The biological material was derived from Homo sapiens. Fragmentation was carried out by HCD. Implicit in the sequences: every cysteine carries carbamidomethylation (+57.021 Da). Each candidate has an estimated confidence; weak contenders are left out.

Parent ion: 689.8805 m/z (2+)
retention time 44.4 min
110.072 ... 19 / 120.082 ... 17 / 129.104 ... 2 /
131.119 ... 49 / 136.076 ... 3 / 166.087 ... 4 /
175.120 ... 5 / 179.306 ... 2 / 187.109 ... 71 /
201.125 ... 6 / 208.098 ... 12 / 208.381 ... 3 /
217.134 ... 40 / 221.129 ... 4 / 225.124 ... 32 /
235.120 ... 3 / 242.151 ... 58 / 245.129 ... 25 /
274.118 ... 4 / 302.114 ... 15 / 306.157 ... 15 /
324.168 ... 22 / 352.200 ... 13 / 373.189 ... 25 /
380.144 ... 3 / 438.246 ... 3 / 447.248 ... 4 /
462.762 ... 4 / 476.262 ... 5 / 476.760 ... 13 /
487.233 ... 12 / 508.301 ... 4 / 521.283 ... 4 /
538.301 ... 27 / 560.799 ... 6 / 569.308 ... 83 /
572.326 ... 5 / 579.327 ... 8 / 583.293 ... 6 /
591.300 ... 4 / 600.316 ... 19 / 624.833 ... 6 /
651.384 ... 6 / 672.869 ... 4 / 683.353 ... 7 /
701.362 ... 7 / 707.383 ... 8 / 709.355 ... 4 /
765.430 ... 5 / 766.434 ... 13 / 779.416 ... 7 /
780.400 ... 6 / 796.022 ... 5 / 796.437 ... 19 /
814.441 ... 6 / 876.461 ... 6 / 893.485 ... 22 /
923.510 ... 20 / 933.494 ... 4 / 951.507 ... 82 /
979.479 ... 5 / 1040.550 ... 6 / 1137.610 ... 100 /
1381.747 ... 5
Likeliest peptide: IQPFQNLTLHPA
P(correct): 99%
Mods: none
Molecular formula: C64H99N17O17
Calculated mass: 1377.7405 Da
Share of listed intensity explained: 64%
Cleavages seen: 8 of 11
Source protein: Branched-chain-amino-acid aminotransferase, mitochondrial (BCAT2, O15382)
Position in protein: 80-91
Protein's organism: Homo sapiens
Measured neutral mass: 1377.746 Da
Peak assignments: [(187.109, "y2+"), (324.168, "y3+"), (538.301, "y5+"), (651.384, "y6+"), (765.430, "y7+"), (893.485, "y8+"), (447.248, "y8++"), (1040.550, "y9+"), (1137.610, "y10+"), (569.308, "y10++"), (242.151, "b2+"), (306.157, "y3-H2O+"), (876.461, "y8-NH3+"), (438.246, "y8-H2O++"), (560.799, "y10-NH3++"), (225.124, "b2-NH3+"), (217.134, "int PF-CO"), (235.120, "int HP"), (245.129, "int PF"), (352.200, "int TLH"), (373.189, "int QPF"), (487.233, "int PFQN"), (600.316, "int PFQNL"), (701.362, "int PFQNLT"), (110.072, "H immonium"), (120.082, "F immonium")]